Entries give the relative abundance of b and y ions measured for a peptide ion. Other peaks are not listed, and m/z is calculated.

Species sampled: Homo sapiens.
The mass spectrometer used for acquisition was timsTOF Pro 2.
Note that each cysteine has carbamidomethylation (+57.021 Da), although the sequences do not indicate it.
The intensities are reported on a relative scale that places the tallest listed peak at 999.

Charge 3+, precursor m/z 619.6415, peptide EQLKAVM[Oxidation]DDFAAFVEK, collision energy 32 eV
- 276.155  438 = y2
- 375.224  756 = y3
- 463.735  951 = y8(2+)
- 522.292  501 = y4
- 593.329  999 = y5
- 644.300  645 = y11(2+)
- 664.366  509 = y6
- 669.393  533 = b6
- 679.818  521 = y12(2+)
- 743.866  191 = y13(2+)
- 800.408  501 = y14(2+)
- 811.435  529 = y7
- 926.462  538 = y8
- 1041.489  474 = y9
- 1046.482  474 = b9
- 1193.551  322 = b10

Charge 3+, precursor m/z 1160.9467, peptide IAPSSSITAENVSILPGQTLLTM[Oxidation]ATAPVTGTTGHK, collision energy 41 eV
- 656.361  985 = b7
- 701.358  884 = y7
- 897.479  855 = y9
- 968.516  518 = y10
- 999.520  999 = y20(2+)
- 1069.564  575 = y11
- 1170.600  410 = b12
- 1327.197  783 = y26(2+)

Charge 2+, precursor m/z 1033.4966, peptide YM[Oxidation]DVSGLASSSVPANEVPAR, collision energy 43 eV
- 311.106  971 = b2
- 426.133  671 = b3
- 525.201  468 = b4
- 669.255  776 = b6
- 685.363  405 = y6
- 756.400  545 = y7
- 782.339  999 = b7
- 853.376  608 = b8
- 853.453  852 = y8
- 952.521  685 = y9
- 1126.585  398 = y11
- 1213.541  370 = b12
- 1284.654  726 = y13

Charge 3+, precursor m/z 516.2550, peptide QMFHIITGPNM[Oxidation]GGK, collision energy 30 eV
- 260.106  384 = b2
- 310.147  999 = y6(2+)
- 408.191  469 = y4
- 522.234  476 = y5
- 544.234  423 = b4
- 570.795  611 = y11(2+)
- 619.287  657 = y6
- 657.318  557 = b5
- 672.315  284 = b12(2+)
- 676.308  357 = y7
- 770.402  423 = b6
- 777.356  680 = y8

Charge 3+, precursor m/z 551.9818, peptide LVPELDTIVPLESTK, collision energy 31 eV
- 248.160  169 = y2
- 335.193  276 = y3
- 337.690  525 = y6(2+)
- 464.235  182 = y4
- 552.339  123 = b5
- 577.319  324 = y5
- 674.372  999 = y6
- 721.393  223 = y13(2+)
- 768.414  214 = b7
- 773.440  19 = y7
- 881.498  118 = b8
- 886.524  172 = y8
- 987.572  69 = y9
- 1102.599  141 = y10
- 1215.683  78 = y11

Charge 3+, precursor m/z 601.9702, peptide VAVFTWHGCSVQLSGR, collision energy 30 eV
- 270.181  760 = b3
- 319.172  572 = y3
- 417.250  681 = b4
- 432.257  658 = y4
- 518.297  458 = b5
- 560.315  223 = y5
- 573.263  540 = b10(2+)
- 686.827  999 = b12(2+)
- 694.330  368 = y12(2+)
- 767.865  862 = y13(2+)
- 817.399  596 = y14(2+)
- 841.436  298 = b7
- 852.917  576 = y15(2+)
- 963.468  396 = y9
- 1100.527  349 = y10